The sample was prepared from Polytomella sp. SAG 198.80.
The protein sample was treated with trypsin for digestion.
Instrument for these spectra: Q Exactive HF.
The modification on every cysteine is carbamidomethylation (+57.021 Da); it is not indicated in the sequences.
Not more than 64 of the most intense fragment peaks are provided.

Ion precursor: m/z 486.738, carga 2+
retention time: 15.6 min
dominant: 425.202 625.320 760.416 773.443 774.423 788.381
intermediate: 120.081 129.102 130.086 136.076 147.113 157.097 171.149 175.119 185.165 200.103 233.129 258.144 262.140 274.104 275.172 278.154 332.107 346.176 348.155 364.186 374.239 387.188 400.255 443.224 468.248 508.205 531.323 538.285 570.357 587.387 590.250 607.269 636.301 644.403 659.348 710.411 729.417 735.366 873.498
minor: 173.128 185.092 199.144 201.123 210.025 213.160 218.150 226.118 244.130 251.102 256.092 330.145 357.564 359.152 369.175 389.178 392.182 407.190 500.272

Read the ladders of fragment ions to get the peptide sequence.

Precursor m/z 486.738, charge 2+, neutral mass 971.461 Da.

y ions: C-terminus first, starting mass water plus a proton (19.018):
y1 147.113: +128.095 = K
y2 262.140: +115.027 = D
y3 425.202: +163.062 = Y
y4 538.285: +113.083 = L/I
y5 625.320: +87.035 = S
y6 788.381: +163.061 = Y
Whole peptide (MH+) minus the last y ion: 184.09 = perhaps P + S (order unknown)

Reading the b ions from the N-terminus, with a proton (1.007) as the start:
b2 185.092: +184.085 = perhaps P + S (order unknown)
b3 348.155: +163.063 = Y

Putting the steps together: [184.085]YSLYDK. This is not a full sequence. I and L are not distinguished.

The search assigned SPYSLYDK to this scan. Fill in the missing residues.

184.085: SP, 184.085 by calculation
The whole peptide comes to 971.460 Da, against 971.461 measured.

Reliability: 99%
Matched peaks:
mz,ion
147.113,y1
262.140,y2
425.202,y3
538.285,y4
625.320,y5
788.381,y6
443.224,y7²⁺
185.092,b2
348.155,b3
129.102,y1-H2O
130.086,y1-NH3
244.130,y2-H2O
407.190,y3-H2O
330.145,b3-H2O
157.097,a2
346.176,int YSL-H2O
364.186,int YSL
392.182,int LYD
136.076,imm Y
Probable second peptide in the scan: KFTDDIVKDDMK (3+, m/z 485.58): y2 278.154, y4 508.205, b5 607.269, y5 636.301, y6 735.366